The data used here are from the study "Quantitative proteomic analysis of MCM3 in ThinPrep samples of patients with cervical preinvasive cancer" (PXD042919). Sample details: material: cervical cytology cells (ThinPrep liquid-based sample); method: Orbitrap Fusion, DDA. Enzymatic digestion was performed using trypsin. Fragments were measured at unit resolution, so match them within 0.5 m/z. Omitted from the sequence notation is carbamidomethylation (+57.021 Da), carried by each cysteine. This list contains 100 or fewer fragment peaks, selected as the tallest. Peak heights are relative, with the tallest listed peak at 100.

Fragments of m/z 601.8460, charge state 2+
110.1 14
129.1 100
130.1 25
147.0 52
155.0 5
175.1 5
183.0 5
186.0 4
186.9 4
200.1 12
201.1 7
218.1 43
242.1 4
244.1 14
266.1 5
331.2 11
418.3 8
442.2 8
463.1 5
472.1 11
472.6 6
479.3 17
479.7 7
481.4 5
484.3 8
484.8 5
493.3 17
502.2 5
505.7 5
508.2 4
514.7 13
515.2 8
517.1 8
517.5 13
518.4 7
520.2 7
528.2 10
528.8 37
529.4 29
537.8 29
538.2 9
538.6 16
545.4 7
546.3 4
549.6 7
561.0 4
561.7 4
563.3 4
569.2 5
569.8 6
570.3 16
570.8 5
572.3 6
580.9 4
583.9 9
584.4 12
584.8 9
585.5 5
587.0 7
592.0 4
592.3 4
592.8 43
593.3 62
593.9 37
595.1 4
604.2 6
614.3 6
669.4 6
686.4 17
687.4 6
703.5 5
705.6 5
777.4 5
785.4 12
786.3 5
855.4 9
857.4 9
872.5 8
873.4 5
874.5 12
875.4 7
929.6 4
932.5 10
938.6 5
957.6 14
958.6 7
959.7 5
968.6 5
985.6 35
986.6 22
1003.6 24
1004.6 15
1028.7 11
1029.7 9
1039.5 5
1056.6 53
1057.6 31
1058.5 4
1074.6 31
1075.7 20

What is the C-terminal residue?
K (lysine).

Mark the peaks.
129.1: y1-H2O, 1056.6: b11, 147.0: y1, 218.1: y2, 592.8: precursor-H2O 2+, 528.8: b11 2+ or y11-H2O 2+, 985.6: b10, 1074.6: y11, 1057.6: b11 isotope, 537.8: y11 2+, 1003.6: y10, 986.6: b10 isotope, 1075.7: y11 isotope, 686.4: b7, 493.3: b10 2+ or y10-H2O 2+, 1004.6: y10 isotope, 517.5: y5, 200.1: b2, 785.4: b8, 331.2: y3, 932.5: y9, 855.4: b9-NH3, 872.5: b9, 418.3: y4, 687.4: b7 isotope, 669.4: b7-NH3, 873.4: b9 isotope, 968.6: b10-NH3, 183.0: b2-NH3, 1039.5: b11-NH3, 786.3: b8 isotope

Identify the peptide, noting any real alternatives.
KAAGSRDVSLAK
Probability correct: 98%
Other possibilities: -

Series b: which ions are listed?
b2, b7, b8, b9, b10 and b11.

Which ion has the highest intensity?
The peak at m/z 129.1 comes from y1-H2O, that is, the last residue (K), charge 1+ after loss of water.

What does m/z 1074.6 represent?
It is y11 at m/z 1074.6: the last 11 residues (AAGSRDVSLAK), charge 1+.

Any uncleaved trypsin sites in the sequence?
Uncut after K1 and R6; total 2.